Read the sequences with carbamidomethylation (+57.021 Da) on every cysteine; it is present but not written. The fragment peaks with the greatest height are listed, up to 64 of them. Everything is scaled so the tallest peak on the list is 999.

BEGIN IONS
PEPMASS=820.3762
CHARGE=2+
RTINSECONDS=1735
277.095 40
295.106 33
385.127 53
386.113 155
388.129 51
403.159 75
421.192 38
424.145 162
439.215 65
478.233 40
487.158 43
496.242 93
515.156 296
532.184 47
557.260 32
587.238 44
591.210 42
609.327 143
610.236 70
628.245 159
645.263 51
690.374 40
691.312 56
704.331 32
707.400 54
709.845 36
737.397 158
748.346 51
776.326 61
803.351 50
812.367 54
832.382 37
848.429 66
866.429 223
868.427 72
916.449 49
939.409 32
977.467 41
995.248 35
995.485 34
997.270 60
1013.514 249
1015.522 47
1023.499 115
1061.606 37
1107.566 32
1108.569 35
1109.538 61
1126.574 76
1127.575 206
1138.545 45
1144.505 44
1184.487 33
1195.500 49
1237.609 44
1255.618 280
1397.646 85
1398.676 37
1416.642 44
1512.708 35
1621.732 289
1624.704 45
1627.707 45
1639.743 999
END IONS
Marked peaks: no ion series assigned
Candidates, best first: not identified
Observed mass: 1638.738 Da

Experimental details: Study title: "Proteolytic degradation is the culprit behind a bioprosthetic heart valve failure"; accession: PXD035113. The biological material was derived from Homo sapiens. The digest was prepared with trypsin. Analysis was carried out on maXis.